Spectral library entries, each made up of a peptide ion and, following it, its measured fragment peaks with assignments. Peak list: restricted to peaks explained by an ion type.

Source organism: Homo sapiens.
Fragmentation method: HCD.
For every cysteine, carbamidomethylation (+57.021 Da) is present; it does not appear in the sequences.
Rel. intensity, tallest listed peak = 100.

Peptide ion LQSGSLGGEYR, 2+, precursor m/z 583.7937
101.071	2	imm Q
136.075	3	imm Y
175.119	7	y_1
214.154	3	a_2
216.097	2	int(QS)
225.123	14	b_2-NH3
242.150	25	b_2
321.155	2	y_2-NH3
329.182	3	b_3
338.182	15	y_2
506.232	7	y_4-H2O
518.246	10	y_10-H2O++
524.248	4	y_4
581.268	25	y_5
694.353	8	y_6
781.383	6	y_7
838.404	18	y_8
907.426	5	y_9-H2O
925.437	100	y_9
1036.470	10	y_10-NH3
1053.496	4	y_10
Confidence: firm

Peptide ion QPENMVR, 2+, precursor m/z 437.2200
175.120	32	y_1
208.110	11	b_2-H2O
209.094	23	b_2-NH3
244.094	7	int(EN)
257.163	3	y_2-NH3
274.189	15	y_2
373.188	2	y_6++
405.230	10	y_3
428.214	100	prec-H2O++
452.182	2	b_4-NH3
502.247	3	y_4-NH3
519.274	15	y_4
582.243	3	b_5-H2O
583.221	3	b_5-NH3
630.308	3	y_5-H2O
648.318	23	y_5
681.308	2	b_6-H2O
Confidence: firm

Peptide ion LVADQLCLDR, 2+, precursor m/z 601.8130
101.071	9	imm Q
143.118	4	int(VA-CO)
158.092	4	y_1-NH3
171.112	5	int(VA)
175.119	34	y_1
185.164	100	a_2
187.071	6	int(AD)
213.159	42	b_2
244.092	6	int(DQ)
274.121	4	int(LC)
284.197	4	b_3
290.146	5	y_2
315.130	7	int(ADQ)
403.229	8	y_3
563.259	22	y_4
676.344	19	y_5
787.372	10	y_6-NH3
804.401	27	y_6
919.428	23	y_7
973.440	3	y_8-NH3
990.465	81	y_8
1089.532	5	y_9
Confidence: firm